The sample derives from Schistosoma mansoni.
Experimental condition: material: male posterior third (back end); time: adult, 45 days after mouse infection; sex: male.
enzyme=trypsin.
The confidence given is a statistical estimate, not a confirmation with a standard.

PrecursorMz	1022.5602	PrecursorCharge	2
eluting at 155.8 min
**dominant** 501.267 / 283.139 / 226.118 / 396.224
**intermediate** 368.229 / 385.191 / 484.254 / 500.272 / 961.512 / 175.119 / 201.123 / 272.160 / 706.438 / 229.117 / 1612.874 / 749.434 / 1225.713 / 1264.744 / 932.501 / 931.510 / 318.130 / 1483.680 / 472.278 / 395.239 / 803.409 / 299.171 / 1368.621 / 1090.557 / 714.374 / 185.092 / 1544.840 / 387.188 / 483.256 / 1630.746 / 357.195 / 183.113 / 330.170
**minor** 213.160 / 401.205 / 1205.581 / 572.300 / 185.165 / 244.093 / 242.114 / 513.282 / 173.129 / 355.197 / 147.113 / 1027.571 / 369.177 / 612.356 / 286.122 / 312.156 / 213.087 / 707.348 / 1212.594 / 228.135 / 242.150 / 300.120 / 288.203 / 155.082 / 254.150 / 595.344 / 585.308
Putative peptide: VETGIIKPGMVVTFAPQGLS
How sure: 0.90
Mods: none; Chemical formula: C93H154N22O27S; Calculated mass: 2043.1074 Da; Mass error: -0.8 ppm; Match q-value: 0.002; Measured neutral mass: 2043.106 Da; Termini: one end was not made by the enzyme
Peak annotations: 201.123 (a2) | 229.117 (b2) | 254.150 (int(TGI-18)) | 272.160 (int(TGI)) | 283.139 (int(PQG)) | 286.122 (int(PGM)) | 299.171 (int(QGL)) | 312.156 (b3-18) | 330.170 (b3) | 369.177 (b4-18) | 385.191 (int(PGMV)) | 387.188 (b4) | 396.224 (int(PQGL)) | 401.205 (int(ETGI)) | 472.278 (a5) | 483.256 (y5-18) | 500.272 (b5) | 501.267 (y5) | 572.300 (y6) | 585.308 (int(PGMVVT)) | 595.344 (b6-18) | 803.409 (y8-17) | 961.512 (b19-17^2) | 1544.840 (y15)